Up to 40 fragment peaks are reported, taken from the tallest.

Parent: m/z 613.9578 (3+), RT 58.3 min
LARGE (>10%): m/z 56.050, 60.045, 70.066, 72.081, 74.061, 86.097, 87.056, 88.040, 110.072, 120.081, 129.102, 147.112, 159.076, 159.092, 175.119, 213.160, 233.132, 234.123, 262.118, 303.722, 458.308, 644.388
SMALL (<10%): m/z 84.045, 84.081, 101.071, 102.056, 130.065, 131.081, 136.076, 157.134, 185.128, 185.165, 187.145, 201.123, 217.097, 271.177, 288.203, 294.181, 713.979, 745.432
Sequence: NFTGSSADNNSTWGILR
Estimated probability: 90%
Chemical formula: C78H118N24O28; Monoisotopic mass: 1838.8547 Da; Error: -1.7 ppm; Share of listed intensity explained: 63%; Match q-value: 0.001; Protein match: Glutamine-binding protein/glutamine transport system permease (glnPH2, A0A3F3H406); Protein positions: 258-274; Order not fixed by the main ion series: N1-F2, T3-S11, G14-I15
Peak assignments:
- 86.097: L/I immonium
- 234.123: a2
- 120.081: F immonium
- 458.308: y4
- 87.056: a1
- 175.119: y1
- 74.061: T immonium
- 159.092: W immonium
- 88.040: D immonium
- 262.118: b2
- 644.388: y5
- 159.076: int(TG)
- 60.045: S immonium
- 288.203: y2
- 745.432: y6
- 271.177: y2-17
- 131.081: int(TG-28)

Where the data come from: The material is from Fructobacillus tropaeoli. Protease used: trypsin. Spectra were recorded on Q Exactive HF using HCD fragmentation.